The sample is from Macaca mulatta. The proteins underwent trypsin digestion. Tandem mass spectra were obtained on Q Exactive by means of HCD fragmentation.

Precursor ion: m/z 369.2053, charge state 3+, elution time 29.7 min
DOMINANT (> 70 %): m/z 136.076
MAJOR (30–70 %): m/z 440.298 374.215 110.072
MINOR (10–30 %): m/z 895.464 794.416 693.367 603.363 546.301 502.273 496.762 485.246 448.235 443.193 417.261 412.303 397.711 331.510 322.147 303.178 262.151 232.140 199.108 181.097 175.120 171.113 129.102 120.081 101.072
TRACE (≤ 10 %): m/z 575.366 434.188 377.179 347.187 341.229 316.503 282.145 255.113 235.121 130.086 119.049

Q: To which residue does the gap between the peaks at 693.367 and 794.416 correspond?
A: gap=101.049; residue=threonine (T); residue mass=101.048

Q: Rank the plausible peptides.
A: IPTTFEK(+57.02)GR (prob. 90%)

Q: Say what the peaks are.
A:
120.081,Imm-F
175.120,y1+
232.140,y2+
331.510,y8+++
347.187,y5++
397.711,y6++
417.261,y3+
448.235,y7++
496.762,y8++
546.301,y4+
693.367,y5+
794.416,y6+
895.464,y7+